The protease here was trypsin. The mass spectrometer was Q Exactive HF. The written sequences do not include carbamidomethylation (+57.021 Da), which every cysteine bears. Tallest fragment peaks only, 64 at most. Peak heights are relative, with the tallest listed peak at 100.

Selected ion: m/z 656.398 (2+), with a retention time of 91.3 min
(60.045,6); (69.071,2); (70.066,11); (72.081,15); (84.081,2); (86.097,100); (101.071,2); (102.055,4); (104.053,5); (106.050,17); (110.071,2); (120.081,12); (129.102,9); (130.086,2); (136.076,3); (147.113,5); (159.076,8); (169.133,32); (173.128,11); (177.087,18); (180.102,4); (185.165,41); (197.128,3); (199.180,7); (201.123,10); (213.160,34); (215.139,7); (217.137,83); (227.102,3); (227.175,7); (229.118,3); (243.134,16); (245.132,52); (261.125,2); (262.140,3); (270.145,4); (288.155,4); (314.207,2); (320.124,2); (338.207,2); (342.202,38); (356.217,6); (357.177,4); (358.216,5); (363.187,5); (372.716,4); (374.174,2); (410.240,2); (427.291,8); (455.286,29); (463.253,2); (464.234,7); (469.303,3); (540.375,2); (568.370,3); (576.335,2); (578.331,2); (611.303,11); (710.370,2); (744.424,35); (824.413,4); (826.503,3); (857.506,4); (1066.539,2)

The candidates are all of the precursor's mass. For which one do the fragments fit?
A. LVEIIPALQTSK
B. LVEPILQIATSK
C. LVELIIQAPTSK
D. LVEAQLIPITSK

LVEIIPALQTSK, option A. Matched fragment ions of the b and y series: 10 for A, 3 for B, 8 for C and 3 for D.

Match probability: 99%
Annotation: 60.045 imm S, 70.066 imm P, 72.081 imm V, 84.081 imm K-NH3, 86.097 imm L/I, 101.071 imm Q, 102.055 imm E, 129.102 y1-H2O, 130.086 y1-NH3, 147.113 y1, 185.165 a2, 199.180 int(II-CO), 201.123 int(VE-CO), 213.160 b2, 215.139 int(EI-CO), 227.175 int(II), 229.118 int(VE), 243.134 int(EI), 314.207 a3, 338.207 int(EII-H2O), 342.202 b3, 356.217 int(EII), 372.716 y7++, 410.240 int(PALQ), 427.291 a4, 455.286 b4, 463.253 y4, 540.375 a5, 568.370 b5, 576.335 y5, 744.424 y7, 857.506 y8